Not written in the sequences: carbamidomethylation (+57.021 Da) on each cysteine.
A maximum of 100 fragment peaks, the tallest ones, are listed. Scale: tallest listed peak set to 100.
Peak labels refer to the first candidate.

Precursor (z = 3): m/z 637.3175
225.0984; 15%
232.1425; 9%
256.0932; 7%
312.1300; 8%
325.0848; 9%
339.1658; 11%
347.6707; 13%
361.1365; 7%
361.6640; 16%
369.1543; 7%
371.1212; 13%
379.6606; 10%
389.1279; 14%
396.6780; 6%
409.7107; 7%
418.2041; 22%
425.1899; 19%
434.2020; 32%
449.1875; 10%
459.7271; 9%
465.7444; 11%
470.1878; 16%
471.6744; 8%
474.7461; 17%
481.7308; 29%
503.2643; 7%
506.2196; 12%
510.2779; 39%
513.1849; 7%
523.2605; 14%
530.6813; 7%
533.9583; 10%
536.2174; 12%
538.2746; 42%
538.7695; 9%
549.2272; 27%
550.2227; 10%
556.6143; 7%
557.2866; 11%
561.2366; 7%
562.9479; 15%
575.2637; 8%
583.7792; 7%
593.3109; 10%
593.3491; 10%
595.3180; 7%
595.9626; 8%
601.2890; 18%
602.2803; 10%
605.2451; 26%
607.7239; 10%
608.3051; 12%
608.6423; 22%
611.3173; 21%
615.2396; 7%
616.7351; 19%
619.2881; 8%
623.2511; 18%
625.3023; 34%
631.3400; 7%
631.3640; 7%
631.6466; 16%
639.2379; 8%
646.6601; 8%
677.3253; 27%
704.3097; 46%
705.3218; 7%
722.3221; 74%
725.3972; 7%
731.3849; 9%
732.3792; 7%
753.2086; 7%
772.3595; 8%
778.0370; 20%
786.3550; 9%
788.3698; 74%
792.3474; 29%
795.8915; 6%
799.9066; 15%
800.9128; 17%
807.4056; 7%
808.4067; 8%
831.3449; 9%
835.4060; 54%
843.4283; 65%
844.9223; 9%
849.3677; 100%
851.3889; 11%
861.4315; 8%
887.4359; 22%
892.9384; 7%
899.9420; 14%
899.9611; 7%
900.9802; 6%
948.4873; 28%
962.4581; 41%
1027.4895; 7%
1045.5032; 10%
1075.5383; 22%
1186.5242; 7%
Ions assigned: 225.10 (b2) | 232.14 (y2) | 312.13 (b3) | 339.17 (y6^2) | 361.66 (b7^2) | 396.68 (y7^2) | 418.20 (b8^2) | 425.19 (y8^2) | 434.20 (y4) | 449.19 (b4) | 465.74 (b9-H2O^2) | 474.75 (b9^2) | 481.73 (y9^2) | 536.22 (b5) | 538.27 (y10^2) | 549.23 (y5) | 605.25 (b6-H2O) | 608.31 (b12-H2O^2) | 623.25 (b6) | 631.65 (parent-NH3^3) | 677.33 (y6) | 704.31 (b7-H2O) | 722.32 (b7) | 731.38 (y14^2) | 792.35 (y7) | 799.91 (y15^2) | 807.41 (a8) | 831.34 (y8-H2O) | 835.41 (b8) | 843.43 (y16^2) | 849.37 (y8) | 948.49 (b9) | 962.46 (y9) | 1075.54 (y10)
ID: SHSHSSVILIGDKDSN(deam)GR
Confidence: probable
Other possibilities: none in contention
Mods: deamidation on N16; Molecular formula: C78H128N26O30; Precursor error: +0.9 ppm; Bonds covered: 14 of 17; Measured neutral mass: 1908.931 Da

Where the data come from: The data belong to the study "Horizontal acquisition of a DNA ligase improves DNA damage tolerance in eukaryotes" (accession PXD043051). The material is from Adineta vaga. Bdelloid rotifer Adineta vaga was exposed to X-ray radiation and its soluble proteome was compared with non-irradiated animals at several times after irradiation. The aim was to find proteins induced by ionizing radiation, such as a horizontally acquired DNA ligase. The protein sample was treated with trypsin for digestion. Acquisition was done on timsTOF Pro.